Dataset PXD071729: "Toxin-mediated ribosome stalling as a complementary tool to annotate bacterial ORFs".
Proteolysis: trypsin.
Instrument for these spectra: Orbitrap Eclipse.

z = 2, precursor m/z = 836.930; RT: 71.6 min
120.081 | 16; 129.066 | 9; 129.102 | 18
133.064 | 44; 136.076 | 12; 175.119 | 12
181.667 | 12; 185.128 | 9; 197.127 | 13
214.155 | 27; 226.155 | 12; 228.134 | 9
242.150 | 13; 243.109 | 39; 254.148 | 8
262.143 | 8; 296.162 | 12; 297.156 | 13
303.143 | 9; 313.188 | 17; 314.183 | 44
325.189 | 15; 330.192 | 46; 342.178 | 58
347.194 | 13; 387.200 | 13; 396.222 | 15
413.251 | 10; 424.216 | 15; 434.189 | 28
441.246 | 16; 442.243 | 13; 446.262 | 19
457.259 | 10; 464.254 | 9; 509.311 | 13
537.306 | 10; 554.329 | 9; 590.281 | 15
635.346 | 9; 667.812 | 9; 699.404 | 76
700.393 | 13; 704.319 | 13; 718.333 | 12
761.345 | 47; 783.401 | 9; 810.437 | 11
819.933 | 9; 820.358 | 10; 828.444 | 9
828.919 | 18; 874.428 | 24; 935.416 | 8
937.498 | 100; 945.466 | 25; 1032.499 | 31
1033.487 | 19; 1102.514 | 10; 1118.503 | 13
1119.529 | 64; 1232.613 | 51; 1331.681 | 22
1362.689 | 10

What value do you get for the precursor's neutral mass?
1671.845 Da, i.e. (m/z − 1.00728) × 2.

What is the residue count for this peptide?
It contains 18 residues.

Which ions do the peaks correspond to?
| m/z | ion |
|---|---|
| 262.143 | y2 +DK |
| 434.189 | y4 +GD |
| 590.281 | y6 +GV |
| 704.319 | y7 +N |
| 761.345 | y8 +G |
| 874.428 | y9 +I |
| 945.466 | y10 +A |
| 1032.499 | y11 +S |
| 1119.529 | y12 +S |
| 1232.613 | y13 +L |
| 1331.681 | y14 +V |
| 129.066 | b2 +AG |
| 243.109 | b3 +N |
| 342.178 | b4 +V |
| 441.246 | b5 +V |
| 554.329 | b6 +L |
| 129.102 | y1-H2O |
| 424.216 | b5-NH3 |
| 537.306 | b6-NH3 |
| 314.183 | a4 |
| 413.251 | a5 |
| 242.150 | internal AIG |
| 313.188 | internal NVV |

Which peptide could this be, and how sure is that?
1) AGNVVLSSAIGNGVGDDK - 0.99

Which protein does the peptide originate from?
Uncharacterized protein Rv2411c (Rv2411c, P9WLA9), residues 329 to 346.